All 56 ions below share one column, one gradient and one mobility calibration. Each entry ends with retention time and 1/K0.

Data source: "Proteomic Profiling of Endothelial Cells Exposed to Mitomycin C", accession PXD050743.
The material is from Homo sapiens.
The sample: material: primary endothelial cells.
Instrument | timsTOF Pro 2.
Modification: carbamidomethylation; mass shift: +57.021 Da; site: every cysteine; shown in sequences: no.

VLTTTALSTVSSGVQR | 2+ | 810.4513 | 32.1 min | 1.101
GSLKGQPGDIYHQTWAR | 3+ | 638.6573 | 21.0 min | 0.954
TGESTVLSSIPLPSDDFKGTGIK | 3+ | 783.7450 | 51.1 min | 0.927
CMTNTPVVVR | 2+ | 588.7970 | 19.2 min | 0.897
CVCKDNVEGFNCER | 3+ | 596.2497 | 12.7 min | 0.863
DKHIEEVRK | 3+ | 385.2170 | 5.6 min | 0.700
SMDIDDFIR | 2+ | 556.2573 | 44.0 min | 0.871
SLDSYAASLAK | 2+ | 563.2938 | 16.5 min | 0.894
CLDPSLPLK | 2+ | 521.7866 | 32.3 min | 0.853
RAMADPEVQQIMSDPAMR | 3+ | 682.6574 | 34.5 min | 0.861
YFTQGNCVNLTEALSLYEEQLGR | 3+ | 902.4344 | 60.1 min | 1.114
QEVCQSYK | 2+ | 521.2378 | 7.2 min | 0.886
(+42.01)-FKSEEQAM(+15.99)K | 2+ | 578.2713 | 6.1 min | 0.869
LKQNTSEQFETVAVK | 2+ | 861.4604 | 18.6 min | 1.105
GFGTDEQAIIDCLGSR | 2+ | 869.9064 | 45.1 min | 1.086
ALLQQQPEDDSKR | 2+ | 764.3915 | 11.3 min | 1.036
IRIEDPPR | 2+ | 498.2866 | 12.6 min | 0.844
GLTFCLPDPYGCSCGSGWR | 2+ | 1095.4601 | 54.0 min | 1.213
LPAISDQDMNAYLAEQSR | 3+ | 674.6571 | 40.7 min | 0.927
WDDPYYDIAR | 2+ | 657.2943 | 34.4 min | 0.959
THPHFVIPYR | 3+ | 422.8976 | 22.5 min | 0.824
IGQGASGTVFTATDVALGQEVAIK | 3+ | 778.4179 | 51.6 min | 1.018
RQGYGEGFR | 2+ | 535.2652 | 8.9 min | 0.880
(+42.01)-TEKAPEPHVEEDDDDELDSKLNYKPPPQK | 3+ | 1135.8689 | 24.5 min | 1.110
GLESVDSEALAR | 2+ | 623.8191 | 22.7 min | 0.924
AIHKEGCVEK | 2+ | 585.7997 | 5.3 min | 0.891
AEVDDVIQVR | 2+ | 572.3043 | 25.8 min | 0.912
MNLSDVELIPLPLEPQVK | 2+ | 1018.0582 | 61.5 min | 1.202
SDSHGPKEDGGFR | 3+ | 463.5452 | 6.8 min | 0.798
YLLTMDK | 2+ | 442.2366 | 25.1 min | 0.806
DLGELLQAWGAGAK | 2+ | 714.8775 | 59.0 min | 0.985
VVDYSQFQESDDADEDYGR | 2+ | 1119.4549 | 24.6 min | 1.186
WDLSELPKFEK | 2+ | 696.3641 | 45.4 min | 1.046
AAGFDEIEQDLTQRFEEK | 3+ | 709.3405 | 52.5 min | 0.933
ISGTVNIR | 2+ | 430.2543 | 14.2 min | 0.792
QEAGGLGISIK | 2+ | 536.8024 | 26.7 min | 0.879
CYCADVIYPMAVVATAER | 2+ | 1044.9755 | 54.0 min | 1.194
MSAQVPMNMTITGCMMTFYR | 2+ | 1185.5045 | 57.7 min | 1.267
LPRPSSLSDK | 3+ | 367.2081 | 12.4 min | 0.717
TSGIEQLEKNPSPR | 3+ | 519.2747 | 16.2 min | 0.858
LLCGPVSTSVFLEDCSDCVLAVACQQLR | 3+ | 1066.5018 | 60.8 min | 1.209
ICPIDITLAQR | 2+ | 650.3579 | 40.0 min | 0.964
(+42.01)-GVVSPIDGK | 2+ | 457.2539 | 14.8 min | 0.809
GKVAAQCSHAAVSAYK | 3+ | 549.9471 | 8.0 min | 0.884
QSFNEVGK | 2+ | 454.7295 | 9.9 min | 0.830
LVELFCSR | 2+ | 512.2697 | 33.6 min | 0.849
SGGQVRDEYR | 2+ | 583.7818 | 6.5 min | 0.894
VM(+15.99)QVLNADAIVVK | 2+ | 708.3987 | 34.7 min | 1.017
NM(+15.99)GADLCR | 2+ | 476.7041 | 7.7 min | 0.814
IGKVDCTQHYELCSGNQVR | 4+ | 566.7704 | 15.6 min | 0.863
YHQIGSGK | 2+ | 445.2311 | 5.7 min | 0.804
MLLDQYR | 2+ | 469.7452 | 24.8 min | 0.822
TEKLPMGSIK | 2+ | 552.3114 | 17.8 min | 0.898
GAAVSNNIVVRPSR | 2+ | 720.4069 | 15.4 min | 1.034
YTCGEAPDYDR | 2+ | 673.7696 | 10.6 min | 0.940
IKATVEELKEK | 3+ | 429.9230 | 11.4 min | 0.782